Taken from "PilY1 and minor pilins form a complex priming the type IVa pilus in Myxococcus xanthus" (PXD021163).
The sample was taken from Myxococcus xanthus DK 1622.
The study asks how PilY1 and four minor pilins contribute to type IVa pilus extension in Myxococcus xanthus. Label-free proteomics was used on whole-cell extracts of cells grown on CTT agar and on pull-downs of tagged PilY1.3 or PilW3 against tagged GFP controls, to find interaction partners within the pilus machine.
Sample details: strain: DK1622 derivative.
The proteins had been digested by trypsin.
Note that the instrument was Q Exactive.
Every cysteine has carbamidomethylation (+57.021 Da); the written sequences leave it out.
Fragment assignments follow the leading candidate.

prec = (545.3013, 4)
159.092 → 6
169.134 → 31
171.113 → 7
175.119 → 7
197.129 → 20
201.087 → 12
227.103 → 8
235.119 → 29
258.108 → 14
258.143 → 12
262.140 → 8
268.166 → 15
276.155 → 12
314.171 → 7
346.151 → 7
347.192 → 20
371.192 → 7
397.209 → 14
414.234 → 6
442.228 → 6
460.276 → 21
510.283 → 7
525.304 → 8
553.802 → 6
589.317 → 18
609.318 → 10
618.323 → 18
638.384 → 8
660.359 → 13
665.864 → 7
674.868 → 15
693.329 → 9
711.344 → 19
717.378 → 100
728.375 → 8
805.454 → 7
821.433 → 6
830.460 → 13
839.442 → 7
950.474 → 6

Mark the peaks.
  276.155 y2 +EK
  347.192 y3 +A
  460.276 y4 +L
  589.317 y5 +E
  660.359 y6 +A
  717.378 y7 +G
  830.460 y8 +L
  235.119 b2 +HP
  711.344 b6
  839.442 b7 +K
  553.802 b10^2+ +PVA
  618.323 b11^2+ +E
  674.868 b12^2+ +L
  258.143 y2-H2O
  346.151 b3-H2O
  693.329 b6-H2O
  821.433 b7-H2O
  609.318 b11-H2O^2+
  665.864 b12-H2O^2+
  169.134 internal PV-CO
  171.113 internal VA
  197.129 internal PV
  201.087 internal AE
  227.103 internal PE
  258.108 internal GAE
  268.166 internal PVA
  314.171 internal AEL
  371.192 internal LGAE
  397.209 internal PVAE

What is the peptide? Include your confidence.
HPEFTVKPVAELLGAELAEK (confidence 0.99)

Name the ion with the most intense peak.
The peak at m/z 717.378 comes from y7, that is, the last 7 residues (GAELAEK), charge 1+.

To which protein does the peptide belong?
Methyltransferase, RsmB/NOP family (MXAN_2578, Q1D976), residues 425 to 444.